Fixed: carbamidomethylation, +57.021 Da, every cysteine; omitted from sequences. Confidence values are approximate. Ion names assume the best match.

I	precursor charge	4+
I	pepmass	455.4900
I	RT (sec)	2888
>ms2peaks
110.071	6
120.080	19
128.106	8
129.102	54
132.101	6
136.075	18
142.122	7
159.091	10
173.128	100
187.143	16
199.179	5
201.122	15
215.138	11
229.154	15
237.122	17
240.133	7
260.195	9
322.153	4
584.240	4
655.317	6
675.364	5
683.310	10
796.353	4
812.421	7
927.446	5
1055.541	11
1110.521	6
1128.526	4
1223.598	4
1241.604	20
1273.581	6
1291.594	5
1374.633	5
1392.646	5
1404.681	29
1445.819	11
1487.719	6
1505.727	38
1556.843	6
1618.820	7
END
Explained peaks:
| m/z | ion |
|---|---|
| 132.101 | y1+ +L |
| 260.195 | y2+ +K |
| 675.364 | y7+ |
| 812.421 | y8+ +H |
| 927.446 | y9+ +D |
| 1055.541 | y10+ +K |
| 1404.681 | y12+ +YW |
| 1505.727 | y13+ +T |
| 1618.820 | y14+ +I |
| 201.122 | b2+ +SI |
| 1223.598 | y11-H2O+ |
| 1487.719 | y13-H2O+ |
| 173.128 | a2+ |
| 187.143 | IT-CO internal |
| 215.138 | IT internal |
| 110.071 | imm(H) |
| 136.075 | imm(Y) |
| 159.091 | imm(W) |
Possible identities:
  SIITYWKDHGAASEKL, probability 99%
Calculated monoisotopic mass: 1817.9312 Da | Intensity explained: 57% | Backbone bonds with an ion: 9 of 15 | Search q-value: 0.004 | From protein: Chitinase-like protein 4 (Chil4, Q91Z98) | Taxon: Mus musculus

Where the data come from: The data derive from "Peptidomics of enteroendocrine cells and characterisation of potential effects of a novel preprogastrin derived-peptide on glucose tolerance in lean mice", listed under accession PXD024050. This sample is of Mus musculus origin. The workflow contained no protease digestion step. The mass spectrometer was Q Exactive.